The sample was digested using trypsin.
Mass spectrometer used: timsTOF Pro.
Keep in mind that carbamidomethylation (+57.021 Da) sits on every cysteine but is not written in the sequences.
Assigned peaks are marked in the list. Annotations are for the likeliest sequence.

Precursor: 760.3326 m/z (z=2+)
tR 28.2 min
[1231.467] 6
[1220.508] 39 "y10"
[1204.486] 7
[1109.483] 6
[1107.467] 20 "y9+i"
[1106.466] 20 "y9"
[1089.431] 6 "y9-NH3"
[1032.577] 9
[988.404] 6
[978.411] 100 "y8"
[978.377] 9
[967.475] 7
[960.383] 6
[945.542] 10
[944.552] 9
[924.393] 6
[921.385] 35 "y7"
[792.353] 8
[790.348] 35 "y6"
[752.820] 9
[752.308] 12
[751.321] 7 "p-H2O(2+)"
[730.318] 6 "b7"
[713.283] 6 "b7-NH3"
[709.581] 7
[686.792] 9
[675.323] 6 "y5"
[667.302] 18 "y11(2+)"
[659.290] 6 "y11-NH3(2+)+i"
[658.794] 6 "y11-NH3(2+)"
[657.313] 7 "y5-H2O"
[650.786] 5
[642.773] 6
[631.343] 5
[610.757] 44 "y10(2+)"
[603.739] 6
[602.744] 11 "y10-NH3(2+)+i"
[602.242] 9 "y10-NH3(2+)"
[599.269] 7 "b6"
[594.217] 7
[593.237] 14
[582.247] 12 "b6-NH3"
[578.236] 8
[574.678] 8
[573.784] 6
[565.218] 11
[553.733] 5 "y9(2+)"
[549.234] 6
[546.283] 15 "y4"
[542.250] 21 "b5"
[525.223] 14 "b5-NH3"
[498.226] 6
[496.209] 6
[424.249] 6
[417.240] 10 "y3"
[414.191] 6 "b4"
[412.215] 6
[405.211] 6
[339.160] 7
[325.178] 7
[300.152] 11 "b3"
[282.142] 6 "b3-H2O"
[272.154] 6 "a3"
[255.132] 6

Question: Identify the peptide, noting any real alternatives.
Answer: DAINQGMDEELER
Probability: 99%

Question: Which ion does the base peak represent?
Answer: The signal at m/z 978.411 corresponds to y8, namely the last 8 residues (GMDEELER), charge 1+.